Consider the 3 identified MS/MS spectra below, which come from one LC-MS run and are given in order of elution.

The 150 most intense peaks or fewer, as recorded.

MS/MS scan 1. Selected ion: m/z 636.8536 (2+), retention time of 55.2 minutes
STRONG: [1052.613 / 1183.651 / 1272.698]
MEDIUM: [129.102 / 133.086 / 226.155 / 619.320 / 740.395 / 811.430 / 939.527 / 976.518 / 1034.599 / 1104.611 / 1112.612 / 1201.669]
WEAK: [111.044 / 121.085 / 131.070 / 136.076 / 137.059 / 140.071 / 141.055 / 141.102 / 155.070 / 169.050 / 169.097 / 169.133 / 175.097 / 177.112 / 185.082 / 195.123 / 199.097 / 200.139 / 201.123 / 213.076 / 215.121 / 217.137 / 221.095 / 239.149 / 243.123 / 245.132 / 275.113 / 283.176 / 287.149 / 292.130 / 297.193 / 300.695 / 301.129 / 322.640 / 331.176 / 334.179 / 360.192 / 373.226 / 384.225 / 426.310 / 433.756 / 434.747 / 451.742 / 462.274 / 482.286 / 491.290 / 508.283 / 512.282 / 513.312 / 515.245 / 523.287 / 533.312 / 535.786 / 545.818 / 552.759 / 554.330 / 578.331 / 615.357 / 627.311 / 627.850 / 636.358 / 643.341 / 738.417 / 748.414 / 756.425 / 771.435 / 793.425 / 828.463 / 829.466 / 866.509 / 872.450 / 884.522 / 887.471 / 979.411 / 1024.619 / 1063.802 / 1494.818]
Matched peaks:
* 221.10 = y2
* 334.18 = y3
* 462.27 = y4
* 533.31 = y5
* 976.52 = y9
* 1104.61 = y10
* 1201.67 = y11
* 169.10 = b2
* 297.19 = b3
* 384.23 = b4
* 512.28 = b5
* 627.31 = b6
* 740.40 = b7
* 811.43 = b8
* 939.53 = b9
* 1052.61 = b10
* 1183.65 = b11
* 872.45 = y8-NH3
* 793.43 = b8-H2O
* 1034.60 = b10-H2O
* 141.10 = a2
* 1024.62 = a10
* 627.85 = precursor-H2O++
* 1272.70 = precursor
* 200.14 = internal AK
* 217.14 = internal IM-CO
* 226.16 = internal PK
* 245.13 = internal IM
* 373.23 = internal KIM
* 426.31 = internal LAKI
Possible identities: {"APKSQDLAKIMA": 0.99}
Mods: none
Share of listed intensity explained: 67%
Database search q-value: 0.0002

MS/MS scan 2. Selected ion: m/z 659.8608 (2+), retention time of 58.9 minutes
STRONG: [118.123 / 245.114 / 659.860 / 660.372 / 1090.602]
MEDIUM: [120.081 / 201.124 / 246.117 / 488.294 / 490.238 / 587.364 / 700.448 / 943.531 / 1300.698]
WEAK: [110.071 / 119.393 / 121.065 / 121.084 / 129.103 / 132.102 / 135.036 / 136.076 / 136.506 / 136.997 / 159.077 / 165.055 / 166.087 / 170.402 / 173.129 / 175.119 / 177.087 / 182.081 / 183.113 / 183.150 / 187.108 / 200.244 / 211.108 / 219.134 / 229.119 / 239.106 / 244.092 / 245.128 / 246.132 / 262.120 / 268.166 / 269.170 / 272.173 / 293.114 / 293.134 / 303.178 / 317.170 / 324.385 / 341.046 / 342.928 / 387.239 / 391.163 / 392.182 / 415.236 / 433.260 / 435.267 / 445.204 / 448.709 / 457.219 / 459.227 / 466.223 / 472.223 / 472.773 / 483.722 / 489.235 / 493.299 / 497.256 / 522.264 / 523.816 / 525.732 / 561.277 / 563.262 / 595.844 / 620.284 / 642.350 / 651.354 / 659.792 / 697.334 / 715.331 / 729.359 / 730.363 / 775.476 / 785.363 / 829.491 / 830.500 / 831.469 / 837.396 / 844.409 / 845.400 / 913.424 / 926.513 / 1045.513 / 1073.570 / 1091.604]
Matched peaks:
* 175.12 = y1
* 303.18 = y2
* 488.29 = y4
* 587.36 = y5
* 700.45 = y6
* 829.49 = y7
* 943.53 = y8
* 1090.60 = y9
* 229.12 = b2
* 926.51 = y8-NH3
* 1073.57 = y9-NH3
* 211.11 = b2-H2O
* 472.22 = b4-H2O
* 715.33 = b6-NH3
* 201.12 = a2
* 659.86 = precursor++
* 391.16 = internal FNE
* 120.08 = immonium F
* 121.08 = immonium F isotope
* 830.50 = y7 isotope
* 1091.60 = y9 isotope
Possible identities: {"EVFNELVGKQR": 0.99}
Mods: none
Share of listed intensity explained: 30%
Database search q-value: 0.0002

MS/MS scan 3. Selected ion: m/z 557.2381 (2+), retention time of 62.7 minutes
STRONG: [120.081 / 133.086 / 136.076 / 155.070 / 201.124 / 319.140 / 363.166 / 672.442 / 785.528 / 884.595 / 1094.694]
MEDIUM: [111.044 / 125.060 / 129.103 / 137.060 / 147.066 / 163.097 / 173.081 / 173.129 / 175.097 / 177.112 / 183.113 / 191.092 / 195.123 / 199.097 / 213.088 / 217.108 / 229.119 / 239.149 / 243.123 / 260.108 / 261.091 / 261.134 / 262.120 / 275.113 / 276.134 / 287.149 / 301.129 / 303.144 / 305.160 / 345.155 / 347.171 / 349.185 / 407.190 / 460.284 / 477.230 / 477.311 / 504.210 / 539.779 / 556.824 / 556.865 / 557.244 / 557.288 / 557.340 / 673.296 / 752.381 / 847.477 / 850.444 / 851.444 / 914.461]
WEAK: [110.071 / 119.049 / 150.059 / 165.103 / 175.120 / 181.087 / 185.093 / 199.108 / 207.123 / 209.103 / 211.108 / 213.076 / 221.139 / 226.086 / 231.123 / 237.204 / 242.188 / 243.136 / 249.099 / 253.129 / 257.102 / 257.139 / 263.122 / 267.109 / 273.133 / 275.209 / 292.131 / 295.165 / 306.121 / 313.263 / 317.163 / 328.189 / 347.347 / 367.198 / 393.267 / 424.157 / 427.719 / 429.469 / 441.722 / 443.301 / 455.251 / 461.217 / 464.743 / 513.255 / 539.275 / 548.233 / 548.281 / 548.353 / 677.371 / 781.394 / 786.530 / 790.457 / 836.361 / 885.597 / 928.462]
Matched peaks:
* 150.06 = y1
* 276.13 = b2
* 347.17 = b3
* 461.22 = b4
* 673.30 = b6
* 836.36 = b7
* 260.11 = y2-H2O
* 261.09 = y2-NH3
* 424.16 = y3-NH3
* 548.23 = precursor-H2O++
* 120.08 = immonium F
* 136.08 = immonium Y
Possible identities: {"FQANPDYQM": 0.90}
Mods: none
Share of listed intensity explained: 13%
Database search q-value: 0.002

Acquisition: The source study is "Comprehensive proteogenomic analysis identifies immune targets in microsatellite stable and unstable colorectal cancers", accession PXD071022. The material is from Homo sapiens. Recorded for this sample: material: primary tumor tissue (colon); clinical group: colorectal adenocarcinoma; extract: HLA class I peptides (W6/32 immunoprecipitation). Enzyme field: none; sample not digested. Instrument = Orbitrap Ascend.